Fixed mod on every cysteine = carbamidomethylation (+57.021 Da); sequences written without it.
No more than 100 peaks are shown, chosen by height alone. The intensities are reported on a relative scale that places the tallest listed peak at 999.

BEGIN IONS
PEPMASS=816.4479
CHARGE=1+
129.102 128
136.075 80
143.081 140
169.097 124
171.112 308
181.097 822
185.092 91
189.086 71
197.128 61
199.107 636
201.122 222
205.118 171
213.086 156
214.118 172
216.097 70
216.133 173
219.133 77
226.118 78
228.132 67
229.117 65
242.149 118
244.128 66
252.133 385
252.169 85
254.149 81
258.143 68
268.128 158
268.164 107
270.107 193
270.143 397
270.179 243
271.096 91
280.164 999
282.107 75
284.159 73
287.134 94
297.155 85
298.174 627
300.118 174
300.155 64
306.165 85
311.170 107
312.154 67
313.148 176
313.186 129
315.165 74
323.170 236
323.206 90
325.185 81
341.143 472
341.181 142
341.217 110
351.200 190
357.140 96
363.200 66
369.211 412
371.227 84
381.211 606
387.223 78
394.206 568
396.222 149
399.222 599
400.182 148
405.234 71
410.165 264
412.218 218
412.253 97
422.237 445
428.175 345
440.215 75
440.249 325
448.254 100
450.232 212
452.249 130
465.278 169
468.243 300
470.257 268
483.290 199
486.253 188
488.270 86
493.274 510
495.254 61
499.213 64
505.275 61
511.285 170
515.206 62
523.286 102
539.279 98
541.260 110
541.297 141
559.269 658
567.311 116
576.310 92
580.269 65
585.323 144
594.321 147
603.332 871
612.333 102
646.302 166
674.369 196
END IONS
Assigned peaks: b2 = 143.081 | y2 = 205.118 | b3 = 214.118 | y3 = 306.165 | b4 = 311.170 | y4-H2O = 387.223 | b5-H2O = 394.206 | y4 = 405.234 | b5 = 412.218 | a6 = 483.290 | y5-H2O = 488.270 | b6-H2O = 493.274 | b6 = 511.285 | y6-H2O = 585.323 | b7-H2O = 594.321 | y6 = 603.332 | b7 = 612.333 | y7 = 674.369
Interpretation: AAAPTVTSV
Est. probability: 0.99
Mods: none; Molecular formula: C35H61N9O13; Mass error: +2.1 ppm; Bond coverage: 6 of 8; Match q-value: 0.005; Observed mass: 815.441 Da

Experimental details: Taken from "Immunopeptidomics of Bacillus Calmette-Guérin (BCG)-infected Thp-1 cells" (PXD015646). The sample: organism: Homo sapiens infected with Mycobacterium bovis BCG; strain: THP-1; material: macrophage-like cells (PMA-differentiated); treatment: infection with BCG-GFP; extract: HLA class I-bound peptides (W6/32 immunoprecipitation); fraction: pooled odd HPLC fractions. Which protease was used? None; the peptides were measured undigested. The data come from Orbitrap Fusion Lumos.